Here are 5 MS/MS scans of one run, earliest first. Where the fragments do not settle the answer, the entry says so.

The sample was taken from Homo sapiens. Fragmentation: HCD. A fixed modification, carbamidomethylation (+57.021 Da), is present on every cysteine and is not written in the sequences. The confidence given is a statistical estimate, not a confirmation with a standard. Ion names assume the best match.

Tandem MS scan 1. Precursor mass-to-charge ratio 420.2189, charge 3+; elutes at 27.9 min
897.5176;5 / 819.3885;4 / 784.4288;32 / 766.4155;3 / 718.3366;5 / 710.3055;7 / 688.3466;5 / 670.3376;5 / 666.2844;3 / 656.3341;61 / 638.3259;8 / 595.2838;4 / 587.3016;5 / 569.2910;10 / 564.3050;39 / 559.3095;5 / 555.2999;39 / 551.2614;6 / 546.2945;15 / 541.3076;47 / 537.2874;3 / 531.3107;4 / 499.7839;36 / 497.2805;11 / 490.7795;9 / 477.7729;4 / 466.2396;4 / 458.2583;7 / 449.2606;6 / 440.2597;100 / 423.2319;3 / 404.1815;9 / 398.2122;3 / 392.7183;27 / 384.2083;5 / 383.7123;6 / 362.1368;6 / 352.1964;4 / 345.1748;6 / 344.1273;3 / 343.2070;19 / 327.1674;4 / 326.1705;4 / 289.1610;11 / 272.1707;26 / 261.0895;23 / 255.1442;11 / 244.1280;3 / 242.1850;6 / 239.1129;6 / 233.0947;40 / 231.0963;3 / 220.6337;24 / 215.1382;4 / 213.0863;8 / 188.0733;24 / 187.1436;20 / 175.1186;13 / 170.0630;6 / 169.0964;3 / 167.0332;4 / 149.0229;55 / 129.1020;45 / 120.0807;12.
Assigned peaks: 169.0964: internal-PA | 175.1186: y1 | 187.1436: internal-TL-CO | 213.0863: internal-ET-H2O | 215.1382: internal-TL | 220.6337: y4++ | 231.0963: internal-ET | 233.0947: a2 | 242.1850: internal-LK | 244.1280: internal-KN[Deamidated] | 255.1442: y2-NH3 | 261.0895: b2 | 272.1707: y2 | 327.1674: internal-KN[Deamidated]T-H2O | 343.2070: y3 | 344.1273: b3-H2O | 345.1748: internal-KN[Deamidated]T | 362.1368: b3 | 383.7123: y7-H2O++ | 384.2083: y7-NH3++ | 392.7183: y7++ | 423.2319: y4-NH3 | 440.2597: y4 | 449.2606: y8++ | 458.2583: internal-TLKN[Deamidated] | 490.7795: y9-H2O++ | 499.7839: y9++ | 541.3076: y5 | 555.2999: y10-H2O++ | 564.3050: y10++ | 638.3259: y6-H2O | 656.3341: y6 | 718.3366: b6 | 766.4155: y7-H2O | 784.4288: y7 | 819.3885: b7 | 897.5176: y8
Top candidate: METLKN[Deamidated]TPAPR
Match confidence: almost certain, 99%
Modified residues: deamidation on N6
Bond coverage: 10 of 10
Protein's organism: Homo sapiens
Stretches of unproven order: none

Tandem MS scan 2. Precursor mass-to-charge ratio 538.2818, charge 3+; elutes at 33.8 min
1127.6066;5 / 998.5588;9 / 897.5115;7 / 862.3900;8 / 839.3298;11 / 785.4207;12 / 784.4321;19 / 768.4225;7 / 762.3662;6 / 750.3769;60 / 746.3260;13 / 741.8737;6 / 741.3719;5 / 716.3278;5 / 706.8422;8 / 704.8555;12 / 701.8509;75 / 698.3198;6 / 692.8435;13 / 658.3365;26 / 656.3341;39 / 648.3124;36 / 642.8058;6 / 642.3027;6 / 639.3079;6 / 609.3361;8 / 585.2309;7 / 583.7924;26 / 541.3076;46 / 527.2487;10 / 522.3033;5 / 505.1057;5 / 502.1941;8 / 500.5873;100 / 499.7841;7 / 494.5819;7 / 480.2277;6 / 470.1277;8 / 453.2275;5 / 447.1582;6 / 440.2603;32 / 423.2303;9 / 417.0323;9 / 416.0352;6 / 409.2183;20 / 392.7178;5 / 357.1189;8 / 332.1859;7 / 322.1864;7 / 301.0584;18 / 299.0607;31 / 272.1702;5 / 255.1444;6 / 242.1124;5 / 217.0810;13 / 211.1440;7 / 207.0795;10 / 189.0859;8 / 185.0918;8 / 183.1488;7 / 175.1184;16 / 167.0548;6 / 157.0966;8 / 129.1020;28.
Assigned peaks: 157.0966: internal-PS-CO | 175.1184: y1 | 183.1488: a2 | 185.0918: internal-PS | 189.0859: internal-N[Deamidated]T-CO | 211.1440: b2 | 217.0810: internal-N[Deamidated]T | 242.1124: internal-PSG | 255.1444: y2-NH3 | 272.1702: y2 | 392.7178: y7++ | 423.2303: y4-NH3 | 440.2603: y4 | 499.7841: y9++ | 500.5873: y14+++ | 502.1941: internal-PSGME | 541.3076: y5 | 639.3079: y6-NH3 | 656.3341: y6 | 658.3365: y12++ | 692.8435: y13-H2O++ | 698.3198: b7-H2O | 701.8509: y13++ | 716.3278: b7 | 741.3719: y14-H2O++ | 741.8737: y14-H2O++ iso1 | 750.3769: y14++ | 784.4321: y7 | 897.5115: y8 | 998.5588: y9 | 1127.6066: y10
Top candidate: IPSGMETLKN[Deamidated]TPAPR
Match confidence: almost certain, 99%
Modified residues: deamidation on N10
Bond coverage: 12 of 14
Protein's organism: Homo sapiens
Stretches of unproven order: G4-M5, P12-A13

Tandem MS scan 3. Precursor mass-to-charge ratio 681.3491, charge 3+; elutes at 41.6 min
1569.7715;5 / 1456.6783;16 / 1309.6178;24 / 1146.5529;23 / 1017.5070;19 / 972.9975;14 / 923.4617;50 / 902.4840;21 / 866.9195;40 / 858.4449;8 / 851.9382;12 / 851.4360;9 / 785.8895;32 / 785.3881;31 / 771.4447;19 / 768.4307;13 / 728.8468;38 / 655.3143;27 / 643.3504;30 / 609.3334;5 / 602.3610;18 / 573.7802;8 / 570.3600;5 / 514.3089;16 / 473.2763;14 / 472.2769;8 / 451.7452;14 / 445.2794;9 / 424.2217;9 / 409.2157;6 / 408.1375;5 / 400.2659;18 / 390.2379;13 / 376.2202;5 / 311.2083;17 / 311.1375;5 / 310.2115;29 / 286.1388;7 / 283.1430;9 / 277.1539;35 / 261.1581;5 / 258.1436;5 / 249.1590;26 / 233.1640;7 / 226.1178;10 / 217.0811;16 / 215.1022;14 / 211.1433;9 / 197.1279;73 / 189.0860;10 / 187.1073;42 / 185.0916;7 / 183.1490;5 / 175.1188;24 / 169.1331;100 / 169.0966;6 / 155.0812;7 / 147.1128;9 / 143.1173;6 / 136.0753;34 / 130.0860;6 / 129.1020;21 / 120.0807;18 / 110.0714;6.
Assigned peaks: 120.0807: imm(F) | 136.0753: imm(Y) | 169.1331: a2 | 175.1188: y1 | 197.1279: b2 | 233.1640: internal-LF-CO | 249.1590: internal-LY-CO | 258.1436: internal-KE | 261.1581: internal-LF | 277.1539: internal-LY | 283.1430: internal-FY-CO | 310.2115: b3 | 311.1375: internal-FY | 376.2202: internal-VLY | 390.2379: internal-LYL | 400.2659: y3 | 408.1375: internal-YED | 424.2217: internal-YLF | 445.2794: a4 | 451.7452: y7++ | 473.2763: b4 | 514.3089: y4 | 573.7802: y9++ | 643.3504: y5 | 655.3143: y10++ | 728.8468: y11++ | 771.4447: y6 | 785.3881: y12++ | 785.8895: y12++ iso1 | 866.9195: y13++ | 902.4840: y7 | 923.4617: y14++ | 972.9975: y15++ | 1017.5070: y8 | 1146.5529: y9 | 1309.6178: y10 | 1456.6783: y11 | 1569.7715: y12
Top candidate: PVLYLFYEDMKENPKR
Match confidence: almost certain, 99%
Modified residues: none
Bond coverage: 14 of 15
Stretches of unproven order: P14-K15

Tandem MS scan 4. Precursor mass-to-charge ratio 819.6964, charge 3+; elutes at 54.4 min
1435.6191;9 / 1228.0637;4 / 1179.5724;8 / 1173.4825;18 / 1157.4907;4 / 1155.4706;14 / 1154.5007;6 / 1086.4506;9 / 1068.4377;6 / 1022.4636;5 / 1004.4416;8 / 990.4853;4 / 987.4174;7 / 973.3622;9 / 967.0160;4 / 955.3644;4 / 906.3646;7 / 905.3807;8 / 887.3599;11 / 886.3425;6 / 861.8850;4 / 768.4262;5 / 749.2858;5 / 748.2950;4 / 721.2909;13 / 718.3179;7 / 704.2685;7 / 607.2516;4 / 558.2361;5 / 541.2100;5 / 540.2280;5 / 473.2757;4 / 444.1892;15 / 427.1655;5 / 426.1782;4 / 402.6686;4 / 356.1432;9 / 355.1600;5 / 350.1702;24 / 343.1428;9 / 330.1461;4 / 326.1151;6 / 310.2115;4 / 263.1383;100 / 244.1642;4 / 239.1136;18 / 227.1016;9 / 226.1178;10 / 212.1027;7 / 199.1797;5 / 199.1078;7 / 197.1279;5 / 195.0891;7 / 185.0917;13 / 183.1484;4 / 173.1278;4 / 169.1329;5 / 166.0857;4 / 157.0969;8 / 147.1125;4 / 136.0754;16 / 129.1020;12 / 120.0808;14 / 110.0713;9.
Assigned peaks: 110.0713: imm(H) | 120.0808: imm(F) | 136.0754: imm(Y) | 157.0969: internal-SP-CO | 166.0857: y1 | 169.1329: internal-VP-CO | 185.0917: internal-SP | 197.1279: internal-VP | 199.1078: internal-PQ[Deamidated]-CO | 212.1027: b2 | 227.1016: internal-PQ[Deamidated] | 263.1383: y2 | 326.1151: b3-NH3 | 330.1461: internal-PMT | 343.1428: b3 | 350.1702: y3 | 356.1432: internal-PQ[Deamidated]E | 426.1782: b4-H2O | 427.1655: b4-NH3 | 444.1892: b4 | 540.2280: b5-H2O | 541.2100: b5-NH3 | 558.2361: b5 | 607.2516: internal-PMTNY | 704.2685: b6-NH3 | 718.3179: y12++ | 721.2909: b6 | 905.3807: b8-H2O | 906.3646: b8-NH3 | 1004.4416: b9-H2O | 1022.4636: b9 | 1435.6191: y12
Top candidate: NPMTNYTTVPQ[Deamidated]EFMDHSISPF
Match confidence: highly likely, 90%
Modified residues: deamidation on Q11
Bond coverage: 9 of 20
Protein's organism: Homo sapiens
Stretches of unproven order: N1-P2, T7-V9, P10-I18

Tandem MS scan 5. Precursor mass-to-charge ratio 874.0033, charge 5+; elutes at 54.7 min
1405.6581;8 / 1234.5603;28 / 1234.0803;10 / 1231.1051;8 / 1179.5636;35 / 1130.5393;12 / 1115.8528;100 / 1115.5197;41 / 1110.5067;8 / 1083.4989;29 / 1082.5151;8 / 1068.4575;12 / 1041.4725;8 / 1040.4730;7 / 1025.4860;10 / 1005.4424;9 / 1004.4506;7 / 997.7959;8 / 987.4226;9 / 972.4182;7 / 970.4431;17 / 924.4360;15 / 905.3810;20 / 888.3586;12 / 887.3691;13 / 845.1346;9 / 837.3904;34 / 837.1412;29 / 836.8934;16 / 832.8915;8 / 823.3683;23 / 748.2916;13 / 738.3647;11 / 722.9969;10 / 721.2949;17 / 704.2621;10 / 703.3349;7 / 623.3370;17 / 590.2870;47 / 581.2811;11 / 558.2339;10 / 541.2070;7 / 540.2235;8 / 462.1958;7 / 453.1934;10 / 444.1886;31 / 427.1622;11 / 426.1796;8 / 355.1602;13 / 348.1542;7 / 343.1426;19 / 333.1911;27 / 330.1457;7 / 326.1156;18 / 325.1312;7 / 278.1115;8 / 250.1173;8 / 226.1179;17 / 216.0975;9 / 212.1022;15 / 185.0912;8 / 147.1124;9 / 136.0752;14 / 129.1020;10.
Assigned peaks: 136.0752: imm(Y) | 212.1022: b2 | 325.1312: b3-H2O | 326.1156: b3-NH3 | 330.1457: internal-PMT | 343.1426: b3 | 355.1602: internal-PQE | 426.1796: b4-H2O | 427.1622: b4-NH3 | 444.1886: b4 | 540.2235: b5-H2O | 541.2070: b5-NH3 | 558.2339: b5 | 590.2870: y10-H2O++ | 704.2621: b6-NH3 | 721.2949: b6 | 748.2916: internal-PQEFMD | 905.3810: b8-H2O | 1004.4506: b9-H2O | 1005.4424: b9-NH3 | 1040.4730: y27+++ | 1115.5197: y29+++ | 1115.8528: y29+++ iso1 | 1130.5393: y20++ | 1179.5636: y10-H2O
Top candidate: NPMTNYTTVPQEFMDHSISPFMRKGMAGDWKTTFTVAQ[Deamidated]
Match confidence: about even, 50%